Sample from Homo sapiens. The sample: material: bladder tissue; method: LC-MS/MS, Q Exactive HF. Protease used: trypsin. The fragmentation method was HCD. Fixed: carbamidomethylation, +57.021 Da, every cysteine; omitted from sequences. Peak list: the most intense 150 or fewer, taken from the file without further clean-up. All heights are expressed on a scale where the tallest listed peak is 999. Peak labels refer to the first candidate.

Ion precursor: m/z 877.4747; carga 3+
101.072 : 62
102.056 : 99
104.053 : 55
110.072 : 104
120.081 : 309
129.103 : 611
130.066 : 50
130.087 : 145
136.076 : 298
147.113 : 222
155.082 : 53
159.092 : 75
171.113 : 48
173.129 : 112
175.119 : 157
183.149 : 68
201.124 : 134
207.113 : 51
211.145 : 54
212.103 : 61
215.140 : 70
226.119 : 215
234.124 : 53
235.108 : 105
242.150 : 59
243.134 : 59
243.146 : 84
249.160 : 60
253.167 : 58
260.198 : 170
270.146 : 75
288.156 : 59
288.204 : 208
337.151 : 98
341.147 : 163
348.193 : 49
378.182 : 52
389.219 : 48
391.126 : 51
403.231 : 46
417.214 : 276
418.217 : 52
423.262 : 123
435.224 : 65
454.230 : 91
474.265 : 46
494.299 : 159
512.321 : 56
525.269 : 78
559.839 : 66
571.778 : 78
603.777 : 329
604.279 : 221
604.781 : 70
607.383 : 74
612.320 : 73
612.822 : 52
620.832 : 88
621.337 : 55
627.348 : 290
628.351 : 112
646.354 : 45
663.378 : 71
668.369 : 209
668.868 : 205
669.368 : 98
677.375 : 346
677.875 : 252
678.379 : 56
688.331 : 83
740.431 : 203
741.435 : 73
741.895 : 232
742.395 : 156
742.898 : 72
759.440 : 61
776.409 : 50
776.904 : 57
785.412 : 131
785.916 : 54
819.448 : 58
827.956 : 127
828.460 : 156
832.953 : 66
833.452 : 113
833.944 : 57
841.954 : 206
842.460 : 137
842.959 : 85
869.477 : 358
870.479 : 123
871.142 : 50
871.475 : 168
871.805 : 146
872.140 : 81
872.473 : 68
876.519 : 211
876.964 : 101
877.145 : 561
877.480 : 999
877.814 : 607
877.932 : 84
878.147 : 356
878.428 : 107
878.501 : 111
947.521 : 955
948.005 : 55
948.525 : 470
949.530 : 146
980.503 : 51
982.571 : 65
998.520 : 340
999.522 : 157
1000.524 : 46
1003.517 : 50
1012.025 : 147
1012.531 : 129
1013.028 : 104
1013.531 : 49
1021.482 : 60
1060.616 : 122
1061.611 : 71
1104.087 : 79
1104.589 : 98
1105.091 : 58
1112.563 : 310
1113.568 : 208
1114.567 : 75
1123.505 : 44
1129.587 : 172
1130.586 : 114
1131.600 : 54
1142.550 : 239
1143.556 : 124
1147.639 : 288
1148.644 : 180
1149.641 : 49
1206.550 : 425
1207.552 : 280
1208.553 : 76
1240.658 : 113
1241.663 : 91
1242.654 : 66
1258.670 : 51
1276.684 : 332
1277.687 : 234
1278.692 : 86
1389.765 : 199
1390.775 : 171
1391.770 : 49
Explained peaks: E immonium at 102.06, y1-H2O at 129.10, y1-NH3 at 130.09, Y immonium at 136.08, y1 at 147.11, internal SL-CO at 173.13, internal LP-CO at 183.15, internal SL at 201.12, internal AY-CO at 207.11, internal LP at 211.15, internal PN at 212.10, internal EL-CO at 215.14, internal AY at 235.11, internal EL at 243.13, internal NK at 243.15, b2-NH3 at 253.17, y2 at 260.20, internal PNE at 341.15, internal IAY at 348.19, y3 at 423.26, internal LPNE at 454.23, y8²⁺ at 474.27, y4 at 494.30, b4 at 512.32, internal PNEIA at 525.27, y5 at 607.38, b10-NH3²⁺ at 612.32, b10-NH3²⁺ M+1 at 612.82, b10²⁺ at 620.83, b10²⁺ M+1 at 621.34, b5 at 627.35, b5 M+1 at 628.35, b11-H2O²⁺ at 668.37, b11-H2O²⁺ M+1 at 668.87, b11-H2O²⁺ M+2 at 669.37, b11²⁺ at 677.38, b11²⁺ M+1 at 677.88, b11²⁺ M+2 at 678.38, internal PNEIAY at 688.33, b6 at 740.43, b6 M+1 at 741.44, b12²⁺ at 741.90, b12²⁺ M+1 at 742.40, b12²⁺ M+2 at 742.90, y13²⁺ at 759.44, b13-H2O²⁺ at 776.41, b13-NH3²⁺ at 776.90, b13²⁺ at 785.41, b13²⁺ M+1 at 785.92, b14-H2O²⁺ at 832.95, b14-H2O²⁺ M+1 at 833.45, b14²⁺ at 841.95, b14²⁺ M+1 at 842.46, b14²⁺ M+2 at 842.96, b7 at 869.48, b7 M+1 at 870.48, precursor-H2O³⁺ at 871.14, precursor-NH3³⁺ at 871.48, precursor-NH3³⁺ M+1 at 871.81, precursor-NH3³⁺ M+2 at 872.14, precursor-NH3³⁺ M+3 at 872.47, precursor³⁺ at 877.15, precursor³⁺ M+1 at 877.48, precursor³⁺ M+2 at 877.81, precursor³⁺ M+3 at 878.15, y8 at 947.52, y8 M+1 at 948.53, y8 M+2 at 949.53, b8-H2O at 980.50, b8 at 998.52, b8 M+1 at 999.52, b8 M+2 at 1000.52, b17-NH3²⁺ at 1003.52, b17²⁺ at 1012.03, b17²⁺ M+1 at 1012.53, b17²⁺ M+2 at 1013.03, b17²⁺ M+3 at 1013.53, y9 at 1060.62, y9 M+1 at 1061.61, b19²⁺ at 1104.09, b19²⁺ M+1 at 1104.59, b19²⁺ M+2 at 1105.09, b9 at 1112.56, b9 M+1 at 1113.57, b9 M+2 at 1114.57, y10 at 1147.64, y10 M+1 at 1148.64, y10 M+2 at 1149.64, b10 at 1240.66, b10 M+1 at 1241.66, y21²⁺ at 1258.67, y11 at 1276.68, y11 M+1 at 1277.69, y11 M+2 at 1278.69, y12 at 1389.77, y12 M+1 at 1390.78, y12 M+2 at 1391.77
Suggested sequence: LRELDLEENKLESLPNEIAYLK with an M+1 precursor 90%
PTMs: none; Elemental formula: C117H193N29O39; Calculated monoisotopic mass: 2628.4010 Da; Backbone bonds with an ion: 17 of 21; Source protein: Leucine-rich repeat protein SHOC-2 (SHOC2, Q9UQ13); Protein's organism: Homo sapiens; Neutral mass: 2629.402 Da (M+1 peak); Order taken from the database: R2-L4, P15-E17